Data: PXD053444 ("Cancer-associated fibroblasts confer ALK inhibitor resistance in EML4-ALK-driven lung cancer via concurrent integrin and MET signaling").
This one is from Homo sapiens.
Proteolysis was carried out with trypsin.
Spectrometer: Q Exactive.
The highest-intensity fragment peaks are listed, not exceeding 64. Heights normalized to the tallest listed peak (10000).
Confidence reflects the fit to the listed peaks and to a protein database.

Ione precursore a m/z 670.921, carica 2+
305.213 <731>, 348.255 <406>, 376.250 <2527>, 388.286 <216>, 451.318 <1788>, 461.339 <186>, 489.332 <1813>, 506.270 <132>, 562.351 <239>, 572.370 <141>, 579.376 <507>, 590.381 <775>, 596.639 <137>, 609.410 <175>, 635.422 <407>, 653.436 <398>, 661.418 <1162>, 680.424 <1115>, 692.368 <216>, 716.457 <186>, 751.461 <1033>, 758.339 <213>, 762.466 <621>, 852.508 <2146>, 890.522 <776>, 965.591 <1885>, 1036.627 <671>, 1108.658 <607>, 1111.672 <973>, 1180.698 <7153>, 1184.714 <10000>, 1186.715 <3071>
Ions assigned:
tag ion	305.21
a1	348.26
b1	376.25
y1	451.32
a2	461.34
b2	489.33
y3-NH3	562.35
b3-H2O	572.37
y3	579.38
b3	590.38
b4	661.42
y4	680.42
y5	751.46
b5	762.47
y6	852.51
b7	890.52
y7	965.59
Likeliest peptide: [TMTpro]-ALTATGAK[TMTpro] (low, 45%); alternatively [TMTpro]-LATATGAK[TMTpro] (very low, 30%)
Measured neutral mass: 1339.827 Da